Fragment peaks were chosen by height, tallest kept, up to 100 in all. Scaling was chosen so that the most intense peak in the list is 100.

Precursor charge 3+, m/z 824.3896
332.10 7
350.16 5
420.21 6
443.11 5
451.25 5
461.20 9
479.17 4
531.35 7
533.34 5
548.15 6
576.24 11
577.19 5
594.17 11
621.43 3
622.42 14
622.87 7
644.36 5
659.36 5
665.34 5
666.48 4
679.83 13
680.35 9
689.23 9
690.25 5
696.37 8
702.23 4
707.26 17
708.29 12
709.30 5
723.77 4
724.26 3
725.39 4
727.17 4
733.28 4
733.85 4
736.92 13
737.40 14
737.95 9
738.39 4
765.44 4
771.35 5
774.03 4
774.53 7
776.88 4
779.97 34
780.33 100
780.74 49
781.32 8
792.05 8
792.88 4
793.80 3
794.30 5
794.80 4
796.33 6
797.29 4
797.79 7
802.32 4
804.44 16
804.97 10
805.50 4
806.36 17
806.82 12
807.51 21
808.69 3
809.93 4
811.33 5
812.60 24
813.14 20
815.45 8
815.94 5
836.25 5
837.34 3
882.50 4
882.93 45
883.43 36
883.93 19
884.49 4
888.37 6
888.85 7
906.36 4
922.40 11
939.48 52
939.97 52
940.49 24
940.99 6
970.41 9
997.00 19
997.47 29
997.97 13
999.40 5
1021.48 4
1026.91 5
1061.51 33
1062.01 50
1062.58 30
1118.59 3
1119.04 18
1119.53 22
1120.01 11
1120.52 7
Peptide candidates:
1) (tmtpro)-DIYDK(tmtpro)DNYELDEDTD	99%
Mods: a TMTpro tag on the N-terminus and a TMTpro tag on K5; Elemental formula: C94[13C]14H161N19[15N]4O42; Theoretical neutral mass: 2470.1521 Da; Error: -2.1 ppm; Matched intensity: 29%; Bonds covered: 13 of 14
Annotated peaks: 350.16 [y3]; 420.21 [b1]; 461.20 [y4-H2O]; 479.17 [y4]; 533.34 [b2]; 576.24 [y5-H2O]; 577.19 [y5-H2O isotope]; 594.17 [y5]; 622.42 [b5++]; 679.83 [b6++]; 689.23 [y6-H2O]; 696.37 [b3]; 707.26 [y6]; 737.40 [b7++]; 811.33 [b4]; 836.25 [y7]; 837.34 [y7 isotope]; 882.93 [b9++]; 939.97 [b10++]; 970.41 [y13++]; 997.47 [b11++]; 999.40 [y8]; 1062.01 [b12++]; 1119.53 [b13++]

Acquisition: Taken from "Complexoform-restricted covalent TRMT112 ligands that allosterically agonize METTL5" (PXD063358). Species: Homo sapiens. Ramos cells treated with competitors (50 µM, 3 h) then alkyne probes (10 µM, 1 h); lysate click-conjugated to biotin-azide, streptavidin-enriched, on-bead trypsin digest, TMT labelled, fractionated; C18 nanoLC, Orbitrap MS3-based TMT quantification. The enzyme used for digestion was trypsin. Fragmentation mode: CID. Fragment tolerance: 0.5 m/z.